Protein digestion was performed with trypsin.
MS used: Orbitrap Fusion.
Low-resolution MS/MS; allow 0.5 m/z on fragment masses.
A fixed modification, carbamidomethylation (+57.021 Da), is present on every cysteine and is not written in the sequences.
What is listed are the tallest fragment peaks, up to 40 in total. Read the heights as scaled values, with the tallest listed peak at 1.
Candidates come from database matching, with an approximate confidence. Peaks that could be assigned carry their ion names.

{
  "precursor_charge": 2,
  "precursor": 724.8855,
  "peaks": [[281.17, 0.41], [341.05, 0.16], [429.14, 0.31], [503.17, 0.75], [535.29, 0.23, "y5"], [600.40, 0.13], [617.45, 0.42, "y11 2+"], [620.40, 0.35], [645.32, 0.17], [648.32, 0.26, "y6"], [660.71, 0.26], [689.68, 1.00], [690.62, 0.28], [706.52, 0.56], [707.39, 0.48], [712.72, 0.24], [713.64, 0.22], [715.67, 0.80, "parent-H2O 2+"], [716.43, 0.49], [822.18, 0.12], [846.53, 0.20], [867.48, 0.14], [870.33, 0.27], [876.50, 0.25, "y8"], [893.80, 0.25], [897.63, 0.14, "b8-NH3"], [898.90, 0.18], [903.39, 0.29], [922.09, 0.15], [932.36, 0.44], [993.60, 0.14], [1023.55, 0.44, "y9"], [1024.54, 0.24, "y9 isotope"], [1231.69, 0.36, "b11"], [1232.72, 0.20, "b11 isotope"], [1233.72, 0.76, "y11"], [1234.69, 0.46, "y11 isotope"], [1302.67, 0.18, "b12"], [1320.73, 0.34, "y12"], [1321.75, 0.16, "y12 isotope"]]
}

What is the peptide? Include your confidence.
KSPIFEVLSDDAK, probability 99%

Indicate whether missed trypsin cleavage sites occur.
Cleavage was missed after K1, for a total of 1.

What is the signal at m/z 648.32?
The peak at m/z 648.32 is assigned to y6, which represents the last 6 residues (LSDDAK), charge 1+.

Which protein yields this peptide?
Actin-like protein ARP9 (ARP9, Q05123), residues 215 to 227.

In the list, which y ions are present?
y5, y6, y8, y9, y11 and y12.